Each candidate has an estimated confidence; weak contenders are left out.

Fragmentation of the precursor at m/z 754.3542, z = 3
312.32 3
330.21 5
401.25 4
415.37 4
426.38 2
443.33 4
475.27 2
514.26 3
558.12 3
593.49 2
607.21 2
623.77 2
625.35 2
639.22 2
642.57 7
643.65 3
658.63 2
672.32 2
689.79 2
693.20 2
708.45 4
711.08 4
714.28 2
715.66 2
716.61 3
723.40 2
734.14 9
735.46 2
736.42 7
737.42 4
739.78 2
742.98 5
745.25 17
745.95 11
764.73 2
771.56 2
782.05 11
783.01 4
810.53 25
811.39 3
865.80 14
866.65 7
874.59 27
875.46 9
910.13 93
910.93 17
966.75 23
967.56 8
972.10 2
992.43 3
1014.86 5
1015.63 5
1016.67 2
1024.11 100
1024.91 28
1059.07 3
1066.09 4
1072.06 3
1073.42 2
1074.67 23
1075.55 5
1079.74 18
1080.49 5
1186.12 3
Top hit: ITDIAQGFVMNGENVEDHSGK
Confidence in the match: confident
Elemental formula: C95H149N27O35S; Precursor mass error: -1.0 ppm; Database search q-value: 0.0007; Order taken from the database: V9-M10, N11-N14, E16-K21
Peaks accounted for: 672.32 y6, 771.56 y7, 593.49 y11++, 708.45 y13++, 782.05 y14++, 810.53 y15++, 874.59 y16++, 910.13 y17++, 966.75 y18++, 1024.11 y19++, 1074.67 y20++, 330.21 b3, 642.57 b6, 745.95 b14++, 865.80 y16-H2O++, 312.32 b3-H2O, 643.65 b6 iso1

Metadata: The study covers Bathymodiolus thermophilus and Bathymodiolus azoricus. Conditions of this sample: material: gill tissue. Digestion protease: trypsin. Fragment m/z values are accurate only to about 0.5.